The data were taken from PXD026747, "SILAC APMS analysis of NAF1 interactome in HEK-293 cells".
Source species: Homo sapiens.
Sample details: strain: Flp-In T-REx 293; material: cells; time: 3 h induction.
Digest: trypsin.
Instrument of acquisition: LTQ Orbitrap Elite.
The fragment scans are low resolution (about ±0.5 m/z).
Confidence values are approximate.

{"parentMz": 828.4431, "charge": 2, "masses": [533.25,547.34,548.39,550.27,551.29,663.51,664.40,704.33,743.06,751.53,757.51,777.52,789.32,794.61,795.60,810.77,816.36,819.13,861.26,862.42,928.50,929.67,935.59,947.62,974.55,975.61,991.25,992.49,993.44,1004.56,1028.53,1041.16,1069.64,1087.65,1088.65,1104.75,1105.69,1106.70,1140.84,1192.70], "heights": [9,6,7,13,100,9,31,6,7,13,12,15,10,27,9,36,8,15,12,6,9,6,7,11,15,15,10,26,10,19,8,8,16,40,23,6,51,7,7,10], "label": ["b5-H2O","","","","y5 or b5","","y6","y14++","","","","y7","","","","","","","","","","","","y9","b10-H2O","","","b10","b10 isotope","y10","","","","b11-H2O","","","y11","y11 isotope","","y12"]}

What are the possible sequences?
TFNTSTGGLLLPSDTK(+4.03)
Assignment confidence: 99%

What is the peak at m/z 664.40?
m/z 664.40 represents y6, namely the last 6 residues (LPSDTK), charge 1+.

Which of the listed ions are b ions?
b10.

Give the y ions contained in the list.
y6, y7, y9, y10, y11, y12 and y14.

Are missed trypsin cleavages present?
No.